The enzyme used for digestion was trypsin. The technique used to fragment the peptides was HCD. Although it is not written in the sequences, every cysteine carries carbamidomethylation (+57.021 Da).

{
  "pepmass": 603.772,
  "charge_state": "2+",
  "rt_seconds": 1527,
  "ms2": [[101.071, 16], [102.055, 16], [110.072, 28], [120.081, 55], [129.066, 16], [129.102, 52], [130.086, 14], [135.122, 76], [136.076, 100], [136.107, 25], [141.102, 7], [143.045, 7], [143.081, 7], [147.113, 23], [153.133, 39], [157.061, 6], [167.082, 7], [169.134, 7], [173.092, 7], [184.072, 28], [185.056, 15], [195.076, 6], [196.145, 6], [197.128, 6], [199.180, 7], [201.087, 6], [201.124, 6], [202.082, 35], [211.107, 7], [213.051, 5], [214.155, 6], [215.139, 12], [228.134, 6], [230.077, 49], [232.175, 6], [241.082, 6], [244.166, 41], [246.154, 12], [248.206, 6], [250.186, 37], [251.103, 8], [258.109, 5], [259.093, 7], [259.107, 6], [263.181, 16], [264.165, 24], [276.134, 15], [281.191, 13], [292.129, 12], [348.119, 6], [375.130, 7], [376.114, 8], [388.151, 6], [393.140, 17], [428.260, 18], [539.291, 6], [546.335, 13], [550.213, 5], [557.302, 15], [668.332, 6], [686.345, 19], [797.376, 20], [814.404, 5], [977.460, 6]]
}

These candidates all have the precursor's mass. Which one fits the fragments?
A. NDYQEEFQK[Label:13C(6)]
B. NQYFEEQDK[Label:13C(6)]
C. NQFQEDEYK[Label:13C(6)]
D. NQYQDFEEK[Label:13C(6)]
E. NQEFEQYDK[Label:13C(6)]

It's A: NDYQEEFQK[Label:13C(6)]. The number of matched b and y ions is 9 for A, 1 for B, 1 for C, 1 for D and 1 for E.

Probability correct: 0.99
Marked peaks:
153.133 → y1+
281.191 → y2+
428.260 → y3+
557.302 → y4+
686.345 → y5+
814.404 → y6+
977.460 → y7+
230.077 → b2+
393.140 → b3+
135.122 → y1-H2O+
136.107 → y1-NH3+
263.181 → y2-H2O+
264.165 → y2-NH3+
539.291 → y4-H2O+
668.332 → y5-H2O+
797.376 → y6-NH3+
213.051 → b2-NH3+
375.130 → b3-H2O+
376.114 → b3-NH3+
202.082 → a2+
241.082 → internal EE-H2O
258.109 → internal QE
259.093 → internal EE
276.134 → internal FQ
292.129 → internal YQ
550.213 → internal YQEE
101.071 → immonium Q
102.055 → immonium E
120.081 → immonium F
136.076 → immonium Y